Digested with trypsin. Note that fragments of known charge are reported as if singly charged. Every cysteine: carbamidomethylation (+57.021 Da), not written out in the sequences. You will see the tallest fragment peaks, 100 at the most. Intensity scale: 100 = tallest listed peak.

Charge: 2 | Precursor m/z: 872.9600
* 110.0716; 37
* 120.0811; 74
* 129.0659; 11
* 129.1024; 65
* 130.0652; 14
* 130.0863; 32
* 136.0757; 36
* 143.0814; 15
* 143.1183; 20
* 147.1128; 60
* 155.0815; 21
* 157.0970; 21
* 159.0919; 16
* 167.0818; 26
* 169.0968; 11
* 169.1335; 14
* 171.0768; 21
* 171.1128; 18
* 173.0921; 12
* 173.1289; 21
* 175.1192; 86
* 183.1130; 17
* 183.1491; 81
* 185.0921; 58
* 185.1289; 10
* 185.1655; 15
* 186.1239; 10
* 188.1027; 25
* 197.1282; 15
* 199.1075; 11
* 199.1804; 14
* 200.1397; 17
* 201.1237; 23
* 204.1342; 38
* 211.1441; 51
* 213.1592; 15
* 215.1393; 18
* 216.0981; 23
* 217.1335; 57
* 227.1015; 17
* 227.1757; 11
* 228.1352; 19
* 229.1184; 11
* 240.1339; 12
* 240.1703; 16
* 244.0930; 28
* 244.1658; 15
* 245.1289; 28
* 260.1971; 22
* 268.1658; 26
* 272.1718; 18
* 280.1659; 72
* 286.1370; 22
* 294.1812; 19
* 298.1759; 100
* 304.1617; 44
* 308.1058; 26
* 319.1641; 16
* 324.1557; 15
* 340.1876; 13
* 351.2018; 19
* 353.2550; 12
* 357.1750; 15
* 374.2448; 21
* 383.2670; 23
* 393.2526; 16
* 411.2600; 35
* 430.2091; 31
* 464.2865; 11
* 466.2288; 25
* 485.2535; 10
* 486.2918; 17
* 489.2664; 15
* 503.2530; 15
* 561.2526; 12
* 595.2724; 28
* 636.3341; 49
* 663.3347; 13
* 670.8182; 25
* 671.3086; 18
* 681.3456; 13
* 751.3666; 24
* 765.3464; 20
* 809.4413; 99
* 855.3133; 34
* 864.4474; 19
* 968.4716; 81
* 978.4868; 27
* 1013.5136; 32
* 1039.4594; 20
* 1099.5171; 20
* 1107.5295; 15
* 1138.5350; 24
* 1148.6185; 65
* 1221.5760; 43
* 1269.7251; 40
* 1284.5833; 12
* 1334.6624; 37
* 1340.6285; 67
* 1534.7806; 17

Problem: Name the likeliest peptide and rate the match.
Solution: IPSILNENLDFDNLK
P(correct): 99%

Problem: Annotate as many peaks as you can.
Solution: Imm-F 120.08, y1-H2O 129.10, y1-NH3 130.09, y1 147.11, a2 183.15, b2 211.14, y2 260.20, b3-H2O 280.17, b3 298.18, int LNE 357.18, a4 383.27, b4-H2O 393.25, b4 411.26, y4 489.27, y5 636.33, y6 751.37, y7 864.45, y8 978.49, y9 1107.53, y10 1221.58, y11 1334.66, y13 1534.78

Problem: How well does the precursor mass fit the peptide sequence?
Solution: Calculated m/z 872.9594 implies an error of +0.6 ppm.

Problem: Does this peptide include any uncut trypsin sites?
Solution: Zero.

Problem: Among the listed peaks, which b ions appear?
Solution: b2, b3 and b4.

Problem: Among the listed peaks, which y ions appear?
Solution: y1, y2, y4, y5, y6, y7, y8, y9, y10, y11 and y13.